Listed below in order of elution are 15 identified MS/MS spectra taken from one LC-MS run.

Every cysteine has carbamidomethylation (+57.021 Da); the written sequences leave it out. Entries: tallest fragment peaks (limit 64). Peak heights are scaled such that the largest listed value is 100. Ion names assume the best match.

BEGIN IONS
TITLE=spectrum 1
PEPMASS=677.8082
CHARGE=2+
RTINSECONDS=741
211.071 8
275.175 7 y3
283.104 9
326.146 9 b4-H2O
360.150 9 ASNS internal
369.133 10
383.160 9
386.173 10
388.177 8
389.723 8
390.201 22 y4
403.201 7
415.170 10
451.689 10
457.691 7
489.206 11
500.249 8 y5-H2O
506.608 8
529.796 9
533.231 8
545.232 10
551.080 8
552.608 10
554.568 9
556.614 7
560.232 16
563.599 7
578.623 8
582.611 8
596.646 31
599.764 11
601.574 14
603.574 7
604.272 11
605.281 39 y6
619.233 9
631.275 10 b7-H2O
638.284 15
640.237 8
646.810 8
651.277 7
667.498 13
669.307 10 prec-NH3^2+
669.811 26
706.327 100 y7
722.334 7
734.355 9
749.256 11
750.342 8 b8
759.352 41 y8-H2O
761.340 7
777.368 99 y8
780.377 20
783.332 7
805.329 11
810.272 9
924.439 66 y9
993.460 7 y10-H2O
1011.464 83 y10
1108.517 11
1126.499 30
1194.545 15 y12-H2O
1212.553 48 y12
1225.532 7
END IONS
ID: AASNSFATSQDAGK, 99%
Mods: none
Precursor mass error: -10.5 ppm
Explained intensity: 54%
Bond coverage: 8 of 13
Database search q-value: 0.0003

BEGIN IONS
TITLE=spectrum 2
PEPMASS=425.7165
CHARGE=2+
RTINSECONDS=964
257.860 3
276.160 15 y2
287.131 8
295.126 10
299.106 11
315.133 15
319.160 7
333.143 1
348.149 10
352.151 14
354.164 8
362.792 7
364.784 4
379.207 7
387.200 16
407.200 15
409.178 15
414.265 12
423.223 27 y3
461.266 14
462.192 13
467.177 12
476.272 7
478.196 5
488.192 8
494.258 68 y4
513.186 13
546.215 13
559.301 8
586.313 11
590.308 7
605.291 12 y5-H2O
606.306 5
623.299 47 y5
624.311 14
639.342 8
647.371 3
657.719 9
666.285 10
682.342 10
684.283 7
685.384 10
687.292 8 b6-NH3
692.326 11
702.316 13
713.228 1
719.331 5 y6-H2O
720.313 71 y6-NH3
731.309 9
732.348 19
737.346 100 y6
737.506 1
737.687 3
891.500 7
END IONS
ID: LNEAFEK, 99%
Mods: none
Precursor mass error: -5.6 ppm
Explained intensity: 46%
Bond coverage: 5 of 6
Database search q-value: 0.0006

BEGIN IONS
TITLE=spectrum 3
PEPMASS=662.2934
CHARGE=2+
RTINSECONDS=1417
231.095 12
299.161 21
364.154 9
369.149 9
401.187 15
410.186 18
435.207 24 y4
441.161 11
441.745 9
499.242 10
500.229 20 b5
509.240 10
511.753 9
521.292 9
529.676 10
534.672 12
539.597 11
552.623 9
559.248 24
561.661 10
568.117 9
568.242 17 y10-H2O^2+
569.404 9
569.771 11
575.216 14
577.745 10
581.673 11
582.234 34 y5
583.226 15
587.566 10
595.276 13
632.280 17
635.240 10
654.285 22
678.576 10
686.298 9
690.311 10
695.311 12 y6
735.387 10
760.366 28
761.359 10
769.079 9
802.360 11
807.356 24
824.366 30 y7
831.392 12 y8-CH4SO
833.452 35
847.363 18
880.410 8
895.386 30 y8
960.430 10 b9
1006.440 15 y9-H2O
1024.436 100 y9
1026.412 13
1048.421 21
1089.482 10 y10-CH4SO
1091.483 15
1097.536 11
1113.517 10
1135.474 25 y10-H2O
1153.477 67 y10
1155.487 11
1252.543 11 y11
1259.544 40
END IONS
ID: AVEEAELM[Oxidation]AGCK, 99%
Mods: oxidation on M8
Precursor mass error: -9.4 ppm
Explained intensity: 38%
Bond coverage: 9 of 11
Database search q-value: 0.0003

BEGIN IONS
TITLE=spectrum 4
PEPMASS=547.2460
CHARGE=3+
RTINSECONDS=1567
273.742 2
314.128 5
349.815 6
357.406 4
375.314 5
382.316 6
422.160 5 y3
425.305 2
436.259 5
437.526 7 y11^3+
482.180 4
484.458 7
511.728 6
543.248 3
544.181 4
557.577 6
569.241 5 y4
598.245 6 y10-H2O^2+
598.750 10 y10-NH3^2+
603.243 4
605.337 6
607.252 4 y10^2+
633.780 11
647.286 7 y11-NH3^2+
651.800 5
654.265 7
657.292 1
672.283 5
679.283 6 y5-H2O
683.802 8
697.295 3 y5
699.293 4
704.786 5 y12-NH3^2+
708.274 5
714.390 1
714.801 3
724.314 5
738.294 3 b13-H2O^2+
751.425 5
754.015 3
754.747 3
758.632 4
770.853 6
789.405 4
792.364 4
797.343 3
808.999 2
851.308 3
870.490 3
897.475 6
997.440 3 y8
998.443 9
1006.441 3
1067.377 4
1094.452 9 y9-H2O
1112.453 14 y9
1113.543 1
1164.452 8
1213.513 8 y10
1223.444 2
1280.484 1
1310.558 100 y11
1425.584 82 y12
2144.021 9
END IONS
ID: TIDPTDDKGQFCDK, 99%
Mods: only the fixed ones
Precursor mass error: -2.1 ppm
Explained intensity: 56%
Bond coverage: 8 of 13
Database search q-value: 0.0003

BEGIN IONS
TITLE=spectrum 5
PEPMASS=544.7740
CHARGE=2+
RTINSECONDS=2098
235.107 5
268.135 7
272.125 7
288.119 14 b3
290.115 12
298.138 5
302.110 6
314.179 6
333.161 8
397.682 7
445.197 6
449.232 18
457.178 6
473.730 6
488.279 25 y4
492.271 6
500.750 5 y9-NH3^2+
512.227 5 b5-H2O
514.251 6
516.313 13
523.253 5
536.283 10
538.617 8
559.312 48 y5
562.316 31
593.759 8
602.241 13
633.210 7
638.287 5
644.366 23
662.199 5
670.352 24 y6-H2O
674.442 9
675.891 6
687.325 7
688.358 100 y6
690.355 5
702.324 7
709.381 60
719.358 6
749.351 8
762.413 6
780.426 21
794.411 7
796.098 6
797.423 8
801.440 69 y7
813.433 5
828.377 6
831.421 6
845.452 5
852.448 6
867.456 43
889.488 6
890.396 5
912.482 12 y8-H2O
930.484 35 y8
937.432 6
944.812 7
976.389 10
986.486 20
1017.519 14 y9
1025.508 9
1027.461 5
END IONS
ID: ASELEAELAR, 90%
Mods: none
Precursor mass error: -16.1 ppm
Explained intensity: 40%
Bond coverage: 6 of 9
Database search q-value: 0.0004

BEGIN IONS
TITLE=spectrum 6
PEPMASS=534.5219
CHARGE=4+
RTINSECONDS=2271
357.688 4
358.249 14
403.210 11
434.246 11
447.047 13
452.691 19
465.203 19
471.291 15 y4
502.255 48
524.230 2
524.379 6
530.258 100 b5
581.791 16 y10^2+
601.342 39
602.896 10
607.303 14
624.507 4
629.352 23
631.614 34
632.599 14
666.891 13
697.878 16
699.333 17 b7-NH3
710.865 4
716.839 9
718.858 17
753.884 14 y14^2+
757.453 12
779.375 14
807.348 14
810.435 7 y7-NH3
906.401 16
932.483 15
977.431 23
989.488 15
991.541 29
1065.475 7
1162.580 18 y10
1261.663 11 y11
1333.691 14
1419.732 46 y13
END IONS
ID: ARSSQVSSAVGDYARENPLK, 90%
Mods: none
Precursor mass error: -8.5 ppm
Explained intensity: 33%
Bond coverage: 6 of 19
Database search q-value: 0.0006

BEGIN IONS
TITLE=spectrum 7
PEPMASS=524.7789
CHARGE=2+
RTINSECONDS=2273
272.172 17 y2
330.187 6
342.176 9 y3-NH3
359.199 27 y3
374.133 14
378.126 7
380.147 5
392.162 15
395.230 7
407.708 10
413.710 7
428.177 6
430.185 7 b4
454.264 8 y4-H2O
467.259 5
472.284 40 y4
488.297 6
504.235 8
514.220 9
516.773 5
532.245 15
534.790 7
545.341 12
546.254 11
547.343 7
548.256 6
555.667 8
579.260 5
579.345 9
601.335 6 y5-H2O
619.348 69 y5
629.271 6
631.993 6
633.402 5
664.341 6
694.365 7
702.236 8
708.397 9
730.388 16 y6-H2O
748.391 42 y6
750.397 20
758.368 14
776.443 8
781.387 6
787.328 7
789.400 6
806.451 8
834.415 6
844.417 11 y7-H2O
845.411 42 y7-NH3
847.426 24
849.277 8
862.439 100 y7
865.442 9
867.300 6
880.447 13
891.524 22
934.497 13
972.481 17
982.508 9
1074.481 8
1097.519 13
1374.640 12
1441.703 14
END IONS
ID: SVNEFLSPR, 90%
Mods: none
Precursor mass error: +7.9 ppm
Explained intensity: 45%
Bond coverage: 6 of 8
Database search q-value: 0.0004

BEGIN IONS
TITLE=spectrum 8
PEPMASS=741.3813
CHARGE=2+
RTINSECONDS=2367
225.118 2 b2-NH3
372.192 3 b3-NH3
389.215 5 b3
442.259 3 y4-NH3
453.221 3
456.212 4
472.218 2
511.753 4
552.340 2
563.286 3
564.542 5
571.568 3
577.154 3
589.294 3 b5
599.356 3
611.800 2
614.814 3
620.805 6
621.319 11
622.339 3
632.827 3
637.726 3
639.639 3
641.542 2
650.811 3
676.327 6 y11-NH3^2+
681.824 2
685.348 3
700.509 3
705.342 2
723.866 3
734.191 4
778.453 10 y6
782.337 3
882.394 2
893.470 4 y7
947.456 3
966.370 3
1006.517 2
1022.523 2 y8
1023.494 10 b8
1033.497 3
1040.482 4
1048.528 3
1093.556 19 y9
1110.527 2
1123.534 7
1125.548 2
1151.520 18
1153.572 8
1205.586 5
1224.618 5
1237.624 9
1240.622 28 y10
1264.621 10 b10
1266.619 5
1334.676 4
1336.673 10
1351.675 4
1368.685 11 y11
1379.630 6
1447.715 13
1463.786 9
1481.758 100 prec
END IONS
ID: LQFAEDRYQIAK, 99%
Mods: none
Precursor mass error: -13.1 ppm
Explained intensity: 49%
Bond coverage: 8 of 11
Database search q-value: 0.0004

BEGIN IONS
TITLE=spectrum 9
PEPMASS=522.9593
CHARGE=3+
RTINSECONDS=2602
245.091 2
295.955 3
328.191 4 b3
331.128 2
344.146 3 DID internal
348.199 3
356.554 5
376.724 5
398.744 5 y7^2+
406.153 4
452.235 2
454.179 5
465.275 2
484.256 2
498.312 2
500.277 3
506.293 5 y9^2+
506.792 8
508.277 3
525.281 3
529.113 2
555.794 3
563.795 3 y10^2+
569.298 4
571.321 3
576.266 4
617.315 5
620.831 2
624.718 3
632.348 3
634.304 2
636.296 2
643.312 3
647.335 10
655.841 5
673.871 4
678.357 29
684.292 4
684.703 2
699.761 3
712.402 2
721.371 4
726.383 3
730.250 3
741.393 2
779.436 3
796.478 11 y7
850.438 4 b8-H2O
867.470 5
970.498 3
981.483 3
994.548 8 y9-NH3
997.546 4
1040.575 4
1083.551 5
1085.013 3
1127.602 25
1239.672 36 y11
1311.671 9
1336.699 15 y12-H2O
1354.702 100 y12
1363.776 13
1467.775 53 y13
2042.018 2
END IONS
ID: VIDIDQSPIGRTPR, 90%
Mods: none
Precursor mass error: +2.2 ppm
Explained intensity: 51%
Bond coverage: 6 of 13
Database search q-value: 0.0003

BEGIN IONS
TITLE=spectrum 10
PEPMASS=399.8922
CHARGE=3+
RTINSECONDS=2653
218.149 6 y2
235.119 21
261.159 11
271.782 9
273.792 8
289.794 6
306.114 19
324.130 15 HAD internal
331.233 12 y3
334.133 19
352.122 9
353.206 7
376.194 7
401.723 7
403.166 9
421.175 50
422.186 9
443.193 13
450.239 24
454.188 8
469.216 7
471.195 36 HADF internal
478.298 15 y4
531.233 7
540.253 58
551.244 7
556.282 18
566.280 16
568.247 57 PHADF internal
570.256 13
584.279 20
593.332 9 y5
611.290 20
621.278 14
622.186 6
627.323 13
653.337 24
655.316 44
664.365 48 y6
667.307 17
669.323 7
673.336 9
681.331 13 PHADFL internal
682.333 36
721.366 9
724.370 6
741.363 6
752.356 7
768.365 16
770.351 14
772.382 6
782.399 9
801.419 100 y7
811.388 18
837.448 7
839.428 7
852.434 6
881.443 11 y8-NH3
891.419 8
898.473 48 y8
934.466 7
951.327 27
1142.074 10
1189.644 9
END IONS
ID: VTVPHADFLAK, 99%
Mods: none
Precursor mass error: -0.5 ppm
Explained intensity: 33%
Bond coverage: 7 of 10
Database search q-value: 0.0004

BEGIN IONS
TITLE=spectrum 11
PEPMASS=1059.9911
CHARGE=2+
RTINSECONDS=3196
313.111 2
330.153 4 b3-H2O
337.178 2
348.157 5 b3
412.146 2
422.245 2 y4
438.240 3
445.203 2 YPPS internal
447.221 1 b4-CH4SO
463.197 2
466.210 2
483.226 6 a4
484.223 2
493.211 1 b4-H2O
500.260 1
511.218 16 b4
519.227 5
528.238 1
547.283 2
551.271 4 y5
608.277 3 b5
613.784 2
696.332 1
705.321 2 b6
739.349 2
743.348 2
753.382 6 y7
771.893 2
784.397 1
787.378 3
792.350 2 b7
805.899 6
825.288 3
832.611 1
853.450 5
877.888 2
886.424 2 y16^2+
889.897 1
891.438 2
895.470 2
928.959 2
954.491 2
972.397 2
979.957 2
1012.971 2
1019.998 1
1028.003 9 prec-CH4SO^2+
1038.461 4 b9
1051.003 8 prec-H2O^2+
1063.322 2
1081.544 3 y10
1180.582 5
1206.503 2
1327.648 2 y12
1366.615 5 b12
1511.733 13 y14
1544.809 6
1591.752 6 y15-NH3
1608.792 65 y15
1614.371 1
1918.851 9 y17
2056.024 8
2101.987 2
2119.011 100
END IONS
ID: VTM[Oxidation]YPPSM[Oxidation]VQTVTTEGFAK, 90%
Mods: oxidation on M3 and oxidation on M8
Precursor mass error: -15.9 ppm
Explained intensity: 48%
Bond coverage: 10 of 18
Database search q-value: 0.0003

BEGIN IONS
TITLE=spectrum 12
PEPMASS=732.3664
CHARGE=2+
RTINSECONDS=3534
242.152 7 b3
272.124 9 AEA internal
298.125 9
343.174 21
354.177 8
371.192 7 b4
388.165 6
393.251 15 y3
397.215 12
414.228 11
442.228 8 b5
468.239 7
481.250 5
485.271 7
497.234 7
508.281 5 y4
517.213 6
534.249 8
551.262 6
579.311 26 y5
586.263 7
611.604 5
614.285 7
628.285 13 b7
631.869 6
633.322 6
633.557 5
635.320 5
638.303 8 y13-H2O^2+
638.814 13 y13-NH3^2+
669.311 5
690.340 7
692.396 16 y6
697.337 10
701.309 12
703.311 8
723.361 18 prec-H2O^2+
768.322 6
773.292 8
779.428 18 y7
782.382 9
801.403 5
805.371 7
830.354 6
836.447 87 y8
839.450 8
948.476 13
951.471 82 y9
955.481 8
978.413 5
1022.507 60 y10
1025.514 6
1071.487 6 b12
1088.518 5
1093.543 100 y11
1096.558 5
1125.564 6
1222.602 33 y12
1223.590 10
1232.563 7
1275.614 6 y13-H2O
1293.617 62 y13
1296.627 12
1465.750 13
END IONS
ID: AVAEAADGSLADFVK, 99%
Mods: none
Precursor mass error: -8.3 ppm
Explained intensity: 64%
Bond coverage: 11 of 14
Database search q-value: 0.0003

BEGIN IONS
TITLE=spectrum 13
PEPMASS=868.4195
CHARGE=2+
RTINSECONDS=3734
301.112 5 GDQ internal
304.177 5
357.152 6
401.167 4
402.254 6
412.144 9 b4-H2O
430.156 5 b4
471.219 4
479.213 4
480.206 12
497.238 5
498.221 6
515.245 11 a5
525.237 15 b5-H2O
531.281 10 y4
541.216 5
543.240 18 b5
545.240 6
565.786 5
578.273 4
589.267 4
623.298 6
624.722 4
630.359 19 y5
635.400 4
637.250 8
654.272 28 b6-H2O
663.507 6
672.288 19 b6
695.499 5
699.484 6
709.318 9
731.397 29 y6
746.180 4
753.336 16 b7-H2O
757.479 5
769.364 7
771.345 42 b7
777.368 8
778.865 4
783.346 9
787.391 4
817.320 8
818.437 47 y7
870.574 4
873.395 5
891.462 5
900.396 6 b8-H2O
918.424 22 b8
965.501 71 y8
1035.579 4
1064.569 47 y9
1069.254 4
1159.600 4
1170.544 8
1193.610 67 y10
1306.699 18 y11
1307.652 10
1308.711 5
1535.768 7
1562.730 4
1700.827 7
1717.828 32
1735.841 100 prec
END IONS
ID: EGDQIEVFSTVEVQR, 99%
Mods: none
Precursor mass error: -10.4 ppm
Explained intensity: 69%
Bond coverage: 8 of 14
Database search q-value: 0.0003

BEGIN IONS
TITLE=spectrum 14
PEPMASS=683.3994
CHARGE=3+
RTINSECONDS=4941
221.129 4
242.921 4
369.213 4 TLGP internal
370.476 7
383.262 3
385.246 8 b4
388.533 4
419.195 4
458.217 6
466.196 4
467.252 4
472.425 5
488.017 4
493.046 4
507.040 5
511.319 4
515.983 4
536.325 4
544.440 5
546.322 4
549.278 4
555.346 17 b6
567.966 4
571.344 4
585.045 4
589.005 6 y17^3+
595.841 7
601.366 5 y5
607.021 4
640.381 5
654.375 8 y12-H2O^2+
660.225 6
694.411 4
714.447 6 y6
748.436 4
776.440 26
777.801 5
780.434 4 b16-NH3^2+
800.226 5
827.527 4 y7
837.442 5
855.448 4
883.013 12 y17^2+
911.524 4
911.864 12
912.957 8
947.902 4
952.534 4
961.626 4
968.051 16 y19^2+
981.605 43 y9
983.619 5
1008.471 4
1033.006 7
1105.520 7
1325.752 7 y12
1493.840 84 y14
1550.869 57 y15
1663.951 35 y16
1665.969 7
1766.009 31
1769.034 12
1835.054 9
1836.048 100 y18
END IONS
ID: IVATLGPATDKPGILEALIR, 99%
Mods: none
Precursor mass error: -13.5 ppm
Explained intensity: 59%
Bond coverage: 11 of 19
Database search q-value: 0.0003

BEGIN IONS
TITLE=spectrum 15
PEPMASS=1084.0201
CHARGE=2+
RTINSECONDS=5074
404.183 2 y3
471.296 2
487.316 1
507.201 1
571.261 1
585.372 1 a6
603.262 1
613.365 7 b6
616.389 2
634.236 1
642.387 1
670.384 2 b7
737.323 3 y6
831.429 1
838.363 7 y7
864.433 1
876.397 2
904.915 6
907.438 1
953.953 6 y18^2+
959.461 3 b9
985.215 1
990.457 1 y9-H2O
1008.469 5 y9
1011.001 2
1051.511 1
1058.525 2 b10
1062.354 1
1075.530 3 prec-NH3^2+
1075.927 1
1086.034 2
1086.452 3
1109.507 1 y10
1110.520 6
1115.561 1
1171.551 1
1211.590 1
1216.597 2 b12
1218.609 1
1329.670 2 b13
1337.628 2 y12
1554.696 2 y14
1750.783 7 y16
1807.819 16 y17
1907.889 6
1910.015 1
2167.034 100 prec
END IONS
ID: FLVGPVGCEVTGLTFADDNR, 99%
Mods: only the fixed ones
Precursor mass error: -7.3 ppm
Explained intensity: 77%
Bond coverage: 13 of 19
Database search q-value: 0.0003

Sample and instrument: The digesting enzyme was trypsin. Source instrument: timsTOF Pro.